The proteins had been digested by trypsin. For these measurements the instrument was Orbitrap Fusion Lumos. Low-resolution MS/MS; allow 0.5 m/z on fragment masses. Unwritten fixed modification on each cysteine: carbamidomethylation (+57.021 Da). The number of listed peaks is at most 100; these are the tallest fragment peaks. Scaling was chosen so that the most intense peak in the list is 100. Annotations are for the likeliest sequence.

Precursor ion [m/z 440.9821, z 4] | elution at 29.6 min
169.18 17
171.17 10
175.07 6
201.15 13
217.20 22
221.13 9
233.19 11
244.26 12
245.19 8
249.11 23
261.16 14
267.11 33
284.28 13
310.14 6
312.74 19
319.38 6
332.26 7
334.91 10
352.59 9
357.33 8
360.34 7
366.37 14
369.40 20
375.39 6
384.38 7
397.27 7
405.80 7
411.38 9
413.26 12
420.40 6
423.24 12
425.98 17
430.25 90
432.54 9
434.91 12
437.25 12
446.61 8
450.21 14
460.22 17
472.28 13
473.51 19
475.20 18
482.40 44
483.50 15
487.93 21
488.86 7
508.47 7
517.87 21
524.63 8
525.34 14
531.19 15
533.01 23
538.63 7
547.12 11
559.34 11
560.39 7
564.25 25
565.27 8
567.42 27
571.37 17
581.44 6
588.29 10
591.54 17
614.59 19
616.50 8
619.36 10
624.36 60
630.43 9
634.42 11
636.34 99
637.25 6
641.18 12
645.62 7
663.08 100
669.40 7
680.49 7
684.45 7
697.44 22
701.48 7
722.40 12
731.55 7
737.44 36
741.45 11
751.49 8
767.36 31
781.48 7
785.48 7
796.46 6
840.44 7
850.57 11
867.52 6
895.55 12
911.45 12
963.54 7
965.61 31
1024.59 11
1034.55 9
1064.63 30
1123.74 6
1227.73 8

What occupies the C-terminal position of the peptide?
That is arginine (R).

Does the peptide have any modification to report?
No.

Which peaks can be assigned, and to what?
y1 +R 175.07
y4 +PTG 430.25
y5 +H 567.42
y6 +G 624.36
y6²⁺ 312.74
y7 +L 737.44
y7²⁺ 369.40
y8 +I 850.57
y8²⁺ 425.98
y9 +D 965.61
y10 +V 1064.63
y10²⁺ 533.01
y11 +Y 1227.73
y11²⁺ 614.59
y12²⁺ +P 663.08
y13²⁺ +H 731.55
b2 +AV 171.17
b4 +EH 437.25
b6 +PY 697.44
b7 +V 796.46
b8 +D 911.45
b9 +I 1024.59
y4-NH3 413.26
a6 669.40
y5²⁺ or y8³⁺ 284.28

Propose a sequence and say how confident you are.
1) AVEHPYVDILGHPTGR - 99%

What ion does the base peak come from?
m/z 663.08 represents y12²⁺, namely the last 12 residues (PYVDILGHPTGR), charge 2+.